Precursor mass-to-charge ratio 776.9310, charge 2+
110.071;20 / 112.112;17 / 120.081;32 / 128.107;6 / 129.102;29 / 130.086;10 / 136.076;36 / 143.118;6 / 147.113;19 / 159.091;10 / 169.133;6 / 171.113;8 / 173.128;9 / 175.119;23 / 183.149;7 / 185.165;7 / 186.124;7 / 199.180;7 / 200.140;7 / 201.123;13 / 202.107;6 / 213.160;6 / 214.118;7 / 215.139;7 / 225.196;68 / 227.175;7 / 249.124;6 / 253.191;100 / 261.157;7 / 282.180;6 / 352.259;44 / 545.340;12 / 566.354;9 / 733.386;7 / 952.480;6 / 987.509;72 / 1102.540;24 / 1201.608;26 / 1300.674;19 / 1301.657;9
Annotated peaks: 147.113 y1, 545.340 y4, 987.509 y8, 1102.540 y9, 1201.608 y10, 1300.674 y11, 253.191 b2, 352.259 b3, 566.354 b5, 129.102 y1-H2O, 130.086 y1-NH3, 112.112 a1, 225.196 a2, 185.165 internal LV-CO, 213.160 internal LV
Best candidate: [Delta:H(2)C(2)]-LLVVDPETDERLK [likely]
Observed mass: 1551.847 Da

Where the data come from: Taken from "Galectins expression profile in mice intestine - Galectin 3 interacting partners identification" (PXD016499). Taxon: Mus musculus. Proteolytic enzyme: trypsin. Ion dissociation was performed by HCD.